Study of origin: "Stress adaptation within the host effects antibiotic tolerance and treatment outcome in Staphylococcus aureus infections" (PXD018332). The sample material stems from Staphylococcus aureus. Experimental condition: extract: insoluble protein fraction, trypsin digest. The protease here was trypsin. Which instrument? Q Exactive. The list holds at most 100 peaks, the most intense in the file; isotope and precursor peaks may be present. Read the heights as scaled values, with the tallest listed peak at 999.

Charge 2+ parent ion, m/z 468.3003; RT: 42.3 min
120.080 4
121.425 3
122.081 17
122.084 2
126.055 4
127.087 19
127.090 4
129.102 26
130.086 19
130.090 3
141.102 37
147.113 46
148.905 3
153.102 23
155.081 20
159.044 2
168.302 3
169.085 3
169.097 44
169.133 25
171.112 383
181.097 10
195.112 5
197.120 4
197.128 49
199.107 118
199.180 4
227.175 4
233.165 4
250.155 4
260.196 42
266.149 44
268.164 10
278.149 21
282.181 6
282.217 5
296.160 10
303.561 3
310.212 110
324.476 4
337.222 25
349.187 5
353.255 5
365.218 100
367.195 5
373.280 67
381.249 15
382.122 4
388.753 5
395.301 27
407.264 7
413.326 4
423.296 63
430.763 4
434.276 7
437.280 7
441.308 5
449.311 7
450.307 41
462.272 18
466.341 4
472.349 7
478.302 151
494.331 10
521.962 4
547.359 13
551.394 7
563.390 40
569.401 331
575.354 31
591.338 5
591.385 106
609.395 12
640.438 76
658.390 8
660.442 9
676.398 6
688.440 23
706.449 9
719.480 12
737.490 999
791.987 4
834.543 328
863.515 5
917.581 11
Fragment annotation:
* 147.113 = y1
* 260.196 = y2
* 373.280 = y3
* 472.349 = y4
* 569.401 = y5
* 640.438 = y6
* 737.490 = y7
* 834.543 = y8
* 199.107 = b2
* 296.160 = b3
* 367.195 = b4
* 676.398 = b7
* 129.102 = y1-H2O
* 130.086 = y1-NH3
* 181.097 = b2-H2O
* 278.149 = b3-H2O
* 349.187 = b4-H2O
* 658.390 = b7-H2O
* 171.112 = a2
* 268.164 = a3
* 141.102 = internal PA-CO
* 169.097 = internal PA
* 169.133 = internal PV-CO
* 195.112 = internal PP
* 197.128 = internal PV
* 199.180 = internal LL-CO
* 227.175 = internal LL
* 266.149 = internal PPA
* 310.212 = internal PVL
* 365.218 = internal PAPV
* 381.249 = internal APVL
* 423.296 = internal PVLL
* 462.272 = internal PPAPV
* 478.302 = internal PAPVL
* 575.354 = internal PPAPVL
* 591.385 = internal PAPVLL
What it could be:
1) TPPAPVLLK 0.99
Modified residues: none; Elemental formula: C45H78N10O11; Precursor mass error: +1.0 ppm; Explained intensity: 88%; Cleavages seen: 8 of 8; Observed mass: 934.586 Da